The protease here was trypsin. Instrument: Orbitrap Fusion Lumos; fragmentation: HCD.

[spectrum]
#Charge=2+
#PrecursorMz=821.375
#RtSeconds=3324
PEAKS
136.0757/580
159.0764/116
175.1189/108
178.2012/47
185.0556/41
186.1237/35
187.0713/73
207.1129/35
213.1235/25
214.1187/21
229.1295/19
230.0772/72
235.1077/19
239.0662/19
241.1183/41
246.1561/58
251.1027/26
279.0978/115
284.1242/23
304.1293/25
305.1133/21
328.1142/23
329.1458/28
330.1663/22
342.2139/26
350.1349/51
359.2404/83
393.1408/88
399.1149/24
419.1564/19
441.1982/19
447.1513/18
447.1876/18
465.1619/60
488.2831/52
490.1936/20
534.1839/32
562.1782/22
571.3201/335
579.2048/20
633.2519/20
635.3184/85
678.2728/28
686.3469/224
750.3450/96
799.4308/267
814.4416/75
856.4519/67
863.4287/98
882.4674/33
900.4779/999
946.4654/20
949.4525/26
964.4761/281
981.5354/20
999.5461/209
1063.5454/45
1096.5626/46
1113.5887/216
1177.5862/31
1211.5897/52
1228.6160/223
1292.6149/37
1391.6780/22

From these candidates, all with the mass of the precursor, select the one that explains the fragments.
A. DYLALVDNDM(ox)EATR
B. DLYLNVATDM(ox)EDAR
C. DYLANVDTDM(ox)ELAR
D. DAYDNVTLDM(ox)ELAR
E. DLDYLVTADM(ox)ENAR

Which one? D, DAYDNVTLDM(ox)ELAR. Matched b and y ions per candidate: 2 for A, 2 for B, 7 for C, 16 for D and 2 for E.

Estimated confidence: confident
Fragment annotation: {"136.0757": "imm. Y", "159.0764": "a2", "175.1189": "y1", "187.0713": "b2", "229.1295": "y2-NH3", "246.1561": "y2", "329.1458": "int DNV", "330.1663": "int TLD", "342.2139": "y3-NH3", "350.1349": "b3", "359.2404": "y3", "393.1408": "int YDN", "447.1513": "b4-H2O", "465.1619": "b4", "488.2831": "y4", "562.1782": "b5-NH3", "571.3201": "y5-CH4SO", "579.2048": "b5", "635.3184": "y5", "678.2728": "b6", "686.3469": "y6-CH4SO", "750.3450": "y6", "799.4308": "y7-CH4SO", "863.4287": "y7", "900.4779": "y8-CH4SO", "946.4654": "y8-H2O", "964.4761": "y8", "999.5461": "y9-CH4SO", "1063.5454": "y9", "1113.5887": "y10-CH4SO", "1177.5862": "y10", "1228.6160": "y11-CH4SO", "1292.6149": "y11", "1391.6780": "y12-CH4SO"}